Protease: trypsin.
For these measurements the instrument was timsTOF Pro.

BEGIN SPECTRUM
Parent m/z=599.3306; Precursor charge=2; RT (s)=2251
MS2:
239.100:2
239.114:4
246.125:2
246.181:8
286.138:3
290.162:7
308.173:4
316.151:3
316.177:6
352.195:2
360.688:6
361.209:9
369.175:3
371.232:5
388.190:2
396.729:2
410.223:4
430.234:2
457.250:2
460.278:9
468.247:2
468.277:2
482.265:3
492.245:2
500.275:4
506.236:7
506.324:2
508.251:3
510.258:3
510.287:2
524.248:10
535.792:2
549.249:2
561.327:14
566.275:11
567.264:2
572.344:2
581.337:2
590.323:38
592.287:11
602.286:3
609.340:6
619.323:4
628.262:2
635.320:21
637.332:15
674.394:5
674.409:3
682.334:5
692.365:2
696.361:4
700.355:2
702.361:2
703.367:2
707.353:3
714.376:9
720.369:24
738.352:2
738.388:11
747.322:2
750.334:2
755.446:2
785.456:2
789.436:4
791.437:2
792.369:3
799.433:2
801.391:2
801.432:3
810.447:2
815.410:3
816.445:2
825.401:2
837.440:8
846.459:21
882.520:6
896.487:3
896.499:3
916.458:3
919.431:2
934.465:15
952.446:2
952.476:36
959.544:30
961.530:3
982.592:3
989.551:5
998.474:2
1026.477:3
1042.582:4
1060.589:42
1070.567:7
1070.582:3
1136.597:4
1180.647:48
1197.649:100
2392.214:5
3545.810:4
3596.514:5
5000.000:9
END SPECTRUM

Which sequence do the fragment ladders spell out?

Precursor m/z 599.3306, charge 2+, neutral mass 1196.647 Da.

y ions, from the C-terminus, starting at water plus a proton (19.018):
y2 246.181: +227.163 = perhaps K + V (order unknown)
y3 361.209: +115.028 = D
y4 460.278: +99.069 = V
y5 561.327: +101.049 = T
y6 674.409: +113.082 = L/I
y7 789.436: +115.027 = D
y8 846.459: +57.023 = G
y9 959.544: +113.085 = L/I
y10 1060.589: +101.045 = T
Delta mass, final y ion to intact peptide (MH+): 137.06 = H

The b ladder begins at 1.007 (a proton) and is read from the N-terminus:
b2 239.114: +238.107 = perhaps H + T (order unknown)
b3 352.195: +113.081 = L/I
b5 524.248: +172.053 = perhaps D + G (order unknown)
b6 637.332: +113.084 = L/I
b8 837.440: +200.108 = perhaps L/I + S, or T + V (order unknown)
b9 952.476: +115.036 = D
Remaining mass between the last b ion and MH+ - H2O: 227.17 = perhaps K + V (order unknown)

That gives HTLGDLTVD<gap 227.163>; these steps do not settle the rest. Any L could be I.

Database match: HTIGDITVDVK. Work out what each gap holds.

VK weighs 227.163, for the gap of 227.163.
Total: 1196.640 Da calculated, 1196.647 Da from the precursor.

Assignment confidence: very high
Marked peaks: 239.114 b2 | 246.181 y2 | 286.138 IGD internal | 316.151 TVD internal | 352.195 b3 | 360.688 b7-H2O++ | 361.209 y3 | 410.223 b8-H2O++ | 460.278 y4 | 506.236 b5-H2O | 524.248 b5 | 561.327 y5 | 590.323 prec-H2O++ | 609.340 a6 | 619.323 b6-H2O | 637.332 b6 | 674.409 y6 | 720.369 b7-H2O | 789.436 y7 | 837.440 b8 | 846.459 y8 | 934.465 b9-H2O | 952.476 b9 | 959.544 y9 | 1042.582 y10-H2O | 1060.589 y10 | 1197.649 prec